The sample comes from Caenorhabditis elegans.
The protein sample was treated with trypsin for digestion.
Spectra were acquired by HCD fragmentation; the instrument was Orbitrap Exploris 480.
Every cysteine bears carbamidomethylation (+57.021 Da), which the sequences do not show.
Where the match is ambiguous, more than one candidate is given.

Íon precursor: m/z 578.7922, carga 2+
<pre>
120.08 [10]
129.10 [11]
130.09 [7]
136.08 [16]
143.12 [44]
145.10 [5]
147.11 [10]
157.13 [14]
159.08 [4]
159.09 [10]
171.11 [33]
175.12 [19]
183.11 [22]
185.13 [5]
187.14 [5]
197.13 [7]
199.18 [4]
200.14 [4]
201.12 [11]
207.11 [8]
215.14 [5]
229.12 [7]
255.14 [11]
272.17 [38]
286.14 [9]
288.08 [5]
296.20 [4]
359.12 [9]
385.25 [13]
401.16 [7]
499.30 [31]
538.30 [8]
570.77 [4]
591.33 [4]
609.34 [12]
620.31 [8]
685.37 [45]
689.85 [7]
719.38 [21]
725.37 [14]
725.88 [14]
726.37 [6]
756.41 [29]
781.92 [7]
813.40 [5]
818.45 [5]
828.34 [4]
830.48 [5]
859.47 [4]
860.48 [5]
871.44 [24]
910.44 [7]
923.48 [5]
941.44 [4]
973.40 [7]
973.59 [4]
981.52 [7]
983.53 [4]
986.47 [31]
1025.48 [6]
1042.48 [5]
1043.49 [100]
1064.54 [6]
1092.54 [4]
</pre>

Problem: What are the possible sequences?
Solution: IGDDAWNLPR (almost certain, 99%)

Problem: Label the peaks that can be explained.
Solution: 175.12 y1, 272.17 y2, 385.25 y3, 499.30 y4, 685.37 y5, 756.41 y6, 871.44 y7, 986.47 y8, 1043.49 y9, 171.11 b2, 286.14 b3, 401.16 b4, 255.14 y2-NH3, 143.12 a2, 288.08 int GDD, 359.12 int GDDA, 159.09 imm(W)

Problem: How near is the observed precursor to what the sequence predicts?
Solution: Error +2.2 ppm vs. calculated m/z 578.7909.

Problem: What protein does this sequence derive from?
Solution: Serine/threonine-protein phosphatase 2A regulatory subunit sur-6 (sur-6, G5EDR3), residues 170 to 179.

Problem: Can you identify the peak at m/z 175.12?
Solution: What appears at m/z 175.12 is y1, namely the last residue (R), charge 1+.

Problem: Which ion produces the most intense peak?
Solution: m/z 1043.49 = y9; the last 9 residues (GDDAWNLPR), charge 1+.